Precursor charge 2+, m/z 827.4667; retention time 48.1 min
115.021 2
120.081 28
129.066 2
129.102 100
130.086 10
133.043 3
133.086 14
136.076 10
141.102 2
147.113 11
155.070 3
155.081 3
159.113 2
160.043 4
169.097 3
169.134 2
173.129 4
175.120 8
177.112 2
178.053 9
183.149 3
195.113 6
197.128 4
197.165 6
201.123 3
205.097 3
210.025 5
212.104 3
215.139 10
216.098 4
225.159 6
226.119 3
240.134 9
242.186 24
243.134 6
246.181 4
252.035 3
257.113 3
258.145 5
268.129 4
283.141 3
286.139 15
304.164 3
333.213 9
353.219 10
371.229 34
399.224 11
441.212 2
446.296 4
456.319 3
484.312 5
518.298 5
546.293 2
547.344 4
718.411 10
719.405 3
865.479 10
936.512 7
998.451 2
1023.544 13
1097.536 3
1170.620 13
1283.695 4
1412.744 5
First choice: LKEIFSAFGNTLSVK (confident, 99%)
Chemical formula: C77H124N18O22
Theoretical neutral mass: 1652.9138 Da
Matched intensity: 71%
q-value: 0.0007
Ion assignments:
ion	m/z
y1	147.11
y2	246.18
y3	333.21
y4	446.30
y5	547.34
y8	865.48
y10	1023.54
y11	1170.62
y12	1283.70
y13	1412.74
b2	242.19
b3	371.23
b4	484.31
b6	718.41
b8	936.51
y1-H2O	129.10
y1-NH3	130.09
b2-NH3	225.16
b3-H2O	353.22
a4	456.32
internal-LS-CO	173.13
internal-TL-H2O	197.13
internal-LS	201.12
internal-FG	205.10
internal-TL	215.14
internal-NT	216.10
internal-KE-H2O	240.13
internal-EI	243.13
internal-KE	258.15
internal-KEIF	518.30
imm F	120.08

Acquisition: The specimen is from Xenopus laevis. Experimental condition: material: oocyte lysate, cross-linked, size-exclusion void-volume fractions; time: stage II oocyte. Proteins were digested with trypsin. These spectra were measured on Q Exactive.